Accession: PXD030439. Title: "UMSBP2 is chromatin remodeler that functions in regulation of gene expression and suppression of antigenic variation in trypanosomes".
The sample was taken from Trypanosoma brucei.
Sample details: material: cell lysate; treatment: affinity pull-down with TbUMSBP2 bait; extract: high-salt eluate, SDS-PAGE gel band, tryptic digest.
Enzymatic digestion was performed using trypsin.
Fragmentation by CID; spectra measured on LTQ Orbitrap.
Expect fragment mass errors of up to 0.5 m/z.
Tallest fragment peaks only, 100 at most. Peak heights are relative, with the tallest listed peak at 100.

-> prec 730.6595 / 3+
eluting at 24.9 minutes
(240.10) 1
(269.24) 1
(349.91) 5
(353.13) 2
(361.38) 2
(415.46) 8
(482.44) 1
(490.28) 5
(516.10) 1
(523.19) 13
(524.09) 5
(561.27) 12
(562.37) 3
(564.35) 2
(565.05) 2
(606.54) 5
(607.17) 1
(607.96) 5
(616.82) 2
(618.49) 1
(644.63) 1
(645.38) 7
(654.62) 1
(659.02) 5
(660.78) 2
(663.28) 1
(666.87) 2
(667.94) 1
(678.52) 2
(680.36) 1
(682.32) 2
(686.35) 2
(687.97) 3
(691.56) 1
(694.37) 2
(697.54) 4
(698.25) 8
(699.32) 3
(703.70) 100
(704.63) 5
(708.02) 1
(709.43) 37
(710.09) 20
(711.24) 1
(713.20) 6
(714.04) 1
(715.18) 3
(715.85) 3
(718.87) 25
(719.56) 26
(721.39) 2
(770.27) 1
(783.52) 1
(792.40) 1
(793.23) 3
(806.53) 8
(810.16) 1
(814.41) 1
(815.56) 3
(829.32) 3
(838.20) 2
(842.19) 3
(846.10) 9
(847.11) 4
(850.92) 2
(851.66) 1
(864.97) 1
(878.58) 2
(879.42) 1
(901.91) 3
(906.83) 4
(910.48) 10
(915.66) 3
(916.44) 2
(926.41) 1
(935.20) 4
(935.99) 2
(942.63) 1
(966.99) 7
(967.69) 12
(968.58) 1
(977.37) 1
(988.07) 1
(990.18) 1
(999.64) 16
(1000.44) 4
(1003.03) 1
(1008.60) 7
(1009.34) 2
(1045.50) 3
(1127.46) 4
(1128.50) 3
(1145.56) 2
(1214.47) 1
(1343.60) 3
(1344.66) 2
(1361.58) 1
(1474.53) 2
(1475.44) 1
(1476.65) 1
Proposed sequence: EQIENM[Oxidation]IRDSEMHAEADR
Confidence in the match: almost certain
Lower-ranked matches: none
Molecular formula: C86H140N28O35S2
Calculated mass: 2188.9477 Da
Precursor error: +4.1 ppm
Share of listed intensity explained: 28%
Bond coverage: 12 of 17
Organism: Trypanosoma brucei
Peak identities:
361.38	y3 +ADR
490.28	y4 +E
561.27	y5 +A
698.25	y6 +H
829.32	y7 +M
415.46	y7++
1045.50	y9 +SE
523.19	y9++
659.02	y11++ +RD
846.10	y14++ +NM[Oxidation]I
910.48	y15++ +E
966.99	y16++ +I
616.82	b10++
815.56	b13++ +EMH
850.92	b14++ +A
915.66	b15++ +E
1008.60	b17++ +AD
1127.46	b9-H2O
1343.60	b11-H2O
806.53	b13-H2O++
999.64	b17-H2O++
562.37	y5 M+1
699.32	y6 M+1
1128.50	b9-H2O M+1
1344.66	b11-H2O M+1